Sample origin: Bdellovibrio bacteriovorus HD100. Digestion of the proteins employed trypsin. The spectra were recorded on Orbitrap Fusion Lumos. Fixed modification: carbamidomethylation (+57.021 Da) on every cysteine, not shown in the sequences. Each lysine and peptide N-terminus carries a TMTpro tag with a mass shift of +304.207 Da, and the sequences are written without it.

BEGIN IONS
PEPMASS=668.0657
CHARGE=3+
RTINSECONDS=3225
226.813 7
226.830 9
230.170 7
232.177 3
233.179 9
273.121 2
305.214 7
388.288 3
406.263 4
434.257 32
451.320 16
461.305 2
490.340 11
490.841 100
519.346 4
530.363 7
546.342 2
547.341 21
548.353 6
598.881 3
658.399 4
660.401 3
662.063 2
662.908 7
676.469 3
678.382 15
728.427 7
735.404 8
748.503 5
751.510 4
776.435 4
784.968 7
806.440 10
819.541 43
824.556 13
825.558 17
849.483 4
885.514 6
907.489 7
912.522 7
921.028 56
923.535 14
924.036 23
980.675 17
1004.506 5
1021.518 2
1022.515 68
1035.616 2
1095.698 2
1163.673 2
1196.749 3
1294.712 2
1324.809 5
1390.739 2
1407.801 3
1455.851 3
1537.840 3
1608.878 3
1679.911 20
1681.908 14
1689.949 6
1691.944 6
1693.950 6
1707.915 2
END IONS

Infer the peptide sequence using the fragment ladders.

With a charge of 3+, the precursor at m/z 668.0657 amounts to 2001.175 Da as a neutral molecule.

y ions in order from the C-terminus, measured from water plus a proton (19.018):
y1 451.320: +432.302 = K(+304.21)
y3 980.675: +529.355 = a gap (could be K(+304.21) + P, in either order)
y4 1095.698: +115.023 = D
y5 1196.749: +101.051 = T
y ion 1324.809: +128.060 = a gap (could be Q, or A + G, in either order)
y ion 1455.851: +131.042 = M
How far from the last y ion to MH+? 546.33 = a gap (could be E + L/I, after taking off the terminal +304.21, in either order)

b series | from N-terminus | start H+ (1.007):
b1 434.257: +433.250 = E with the terminal +304.21
b2 547.341: +113.084 = L/I
b3 678.382: +131.041 = M
b4 735.404: +57.022 = G
b5 806.440: +71.036 = A
b6 907.489: +101.049 = T
b7 1022.515: +115.026 = D
The whole peptide (MH+ - H2O) lies 961.66 above the last b ion, matching a gap, left open

Together the steps give ELMGATD<529.355>K, with each open stretch written as its mass. Mass does not tell L from I, so L stands for either.

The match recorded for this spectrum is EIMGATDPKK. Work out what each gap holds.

PK(tmtpro) weighs 529.355, for the gap of 529.355.
The whole peptide comes to 2001.175 Da, against 2001.175 measured.

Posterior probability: 99%
What each peak is: tag ion 305.214 | a1 406.263 | b1 434.257 | y1 451.320 | y3²⁺ 490.841 | a2 519.346 | PK internal 530.363 | b2 547.341 | y4²⁺ 548.353 | y5²⁺ 598.881 | precursor-H2O³⁺ 662.063 | y7²⁺ 662.908 | b3 678.382 | y8²⁺ 728.427 | b4 735.404 | b9²⁺ 776.435 | y9²⁺ 784.968 | b5 806.440 | b6 907.489 | y3 980.675 | b7-H2O 1004.506 | b7 1022.515 | y4 1095.698 | y5 1196.749 | y7 1324.809 | y8 1455.851